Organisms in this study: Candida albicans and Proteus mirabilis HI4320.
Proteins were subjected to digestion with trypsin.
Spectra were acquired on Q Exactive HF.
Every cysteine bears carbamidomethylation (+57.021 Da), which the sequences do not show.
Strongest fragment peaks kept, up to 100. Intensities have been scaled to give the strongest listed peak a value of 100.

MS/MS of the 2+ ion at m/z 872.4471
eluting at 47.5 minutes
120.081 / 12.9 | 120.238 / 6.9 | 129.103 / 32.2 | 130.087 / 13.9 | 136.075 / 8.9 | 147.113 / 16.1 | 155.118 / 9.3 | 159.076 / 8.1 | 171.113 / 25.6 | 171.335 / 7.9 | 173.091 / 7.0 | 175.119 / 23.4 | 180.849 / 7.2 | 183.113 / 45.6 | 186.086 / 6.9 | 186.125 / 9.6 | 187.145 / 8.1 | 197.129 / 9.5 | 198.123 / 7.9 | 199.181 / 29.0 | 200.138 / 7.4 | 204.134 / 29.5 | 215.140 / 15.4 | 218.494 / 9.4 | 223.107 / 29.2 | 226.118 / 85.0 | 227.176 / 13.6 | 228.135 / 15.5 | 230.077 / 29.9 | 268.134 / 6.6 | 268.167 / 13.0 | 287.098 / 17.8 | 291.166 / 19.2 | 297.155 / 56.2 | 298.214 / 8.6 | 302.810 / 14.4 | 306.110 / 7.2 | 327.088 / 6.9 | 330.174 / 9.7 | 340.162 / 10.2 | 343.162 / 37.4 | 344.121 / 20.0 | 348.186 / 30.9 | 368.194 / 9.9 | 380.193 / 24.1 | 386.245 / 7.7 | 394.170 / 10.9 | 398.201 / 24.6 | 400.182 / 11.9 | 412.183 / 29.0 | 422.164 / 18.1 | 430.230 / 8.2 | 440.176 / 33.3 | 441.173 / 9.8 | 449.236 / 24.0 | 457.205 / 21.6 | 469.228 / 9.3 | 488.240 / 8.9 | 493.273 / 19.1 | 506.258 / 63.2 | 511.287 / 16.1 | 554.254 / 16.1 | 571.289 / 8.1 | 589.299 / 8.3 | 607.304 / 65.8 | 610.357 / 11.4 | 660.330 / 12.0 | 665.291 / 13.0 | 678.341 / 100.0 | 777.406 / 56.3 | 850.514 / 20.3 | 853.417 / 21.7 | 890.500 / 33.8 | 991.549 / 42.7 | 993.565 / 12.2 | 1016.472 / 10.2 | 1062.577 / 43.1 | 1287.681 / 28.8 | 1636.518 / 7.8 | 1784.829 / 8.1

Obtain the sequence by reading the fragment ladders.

The neutral mass of the precursor (m/z 872.4471, 2+) is 1742.880 Da.

y fragments, read from the C-terminus, starting with one water and one proton (19.018):
y1 147.113: +128.095 = K
y2 204.134: +57.021 = G
y3 291.166: +87.032 = S
y4 348.186: +57.020 = G
y5 449.236: +101.050 = T
y6 506.258: +57.022 = G
y7 607.304: +101.046 = T
y8 678.341: +71.037 = A
y9 777.406: +99.065 = V
y10 890.500: +113.094 = L/I
y11 991.549: +101.049 = T
y12 1062.577: +71.028 = A
y14 1287.681: +225.104 = maybe P + Q; order not shown
Step from the final y ion to the whole peptide (MH+): 456.21 = an unassigned stretch

Here is the b series, read from the N-terminus and starting from a proton (1.007):
b2 171.113: +170.106 = maybe A + V, or G + L/I; order not shown
b3 228.135: +57.022 = G
b4 343.162: +115.027 = D
b5 457.205: +114.043 = N
b6 554.254: +97.049 = P

Between the cleavages of b 554.254 and y 1062.577, by the precursor mass: 128.06 = Q

The steps fix [170.106]GDNPQATLVATGTGSGK, where a mass stands for residues that they leave open. L is written for L/I.

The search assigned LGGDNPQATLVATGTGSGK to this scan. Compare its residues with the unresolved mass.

Gap 170.106 -> LG (170.106)
Whole peptide: calculated 1742.880 Da, measured 1742.880.

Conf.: 99%
Assigned peaks:
ion	m/z
y1 +K	147.113
y2 +G	204.134
y3 +S	291.166
y4 +G	348.186
y5 +T	449.236
y6 +G	506.258
y7 +T	607.304
y8 +A	678.341
y9 +V	777.406
y10 +L	890.500
y11 +T	991.549
y12 +A	1062.577
y14 +PQ	1287.681
b2 +LG	171.113
b3 +G	228.135
b4 +D	343.162
b5 +N	457.205
b6 +P	554.254
y1-H2O	129.103
y1-NH3	130.087
y2-H2O	186.125
y4-H2O	330.174
y6-H2O	488.240
y7-H2O	589.299
y8-H2O	660.330
b5-NH3	440.176
b7-NH3	665.291
a3	200.138
int(TG)	159.076
int(AT)	173.091
int(TL-CO)	187.145
int(TL-H2O)	197.129
int(PQ-CO)	198.123
int(TL)	215.140
int(PQ)	226.118
int(DN)	230.077
int(GDN)	287.098
int(PQA)	297.155
int(NPQ)	340.162
int(GGDN)	344.121
int(PQAT)	398.201
int(PQATL)	511.287
int(PQATLV)	610.357